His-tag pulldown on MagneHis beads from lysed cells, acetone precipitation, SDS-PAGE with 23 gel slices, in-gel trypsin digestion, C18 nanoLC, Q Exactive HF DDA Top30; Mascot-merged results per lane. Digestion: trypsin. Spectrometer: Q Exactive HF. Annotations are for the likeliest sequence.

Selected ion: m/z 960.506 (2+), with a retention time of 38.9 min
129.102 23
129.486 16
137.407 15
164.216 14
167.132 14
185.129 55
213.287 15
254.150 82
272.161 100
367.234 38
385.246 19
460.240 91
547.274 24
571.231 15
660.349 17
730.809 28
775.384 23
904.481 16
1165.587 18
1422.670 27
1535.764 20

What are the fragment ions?
m/z 460.240: y4
m/z 547.274: y5 +S
m/z 660.349: y6 +L
m/z 775.384: y7 +D
m/z 1422.670: y12
m/z 1535.764: y13 +L
m/z 185.129: b2 +LA
m/z 272.161: b3 +S
m/z 385.246: b4 +L
m/z 129.102: y1-H2O
m/z 254.150: b3-H2O
m/z 367.234: b4-H2O

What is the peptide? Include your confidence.
#1 LASLLEENFKDLSPSEK (99%)

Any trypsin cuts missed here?
missed=1; after K10.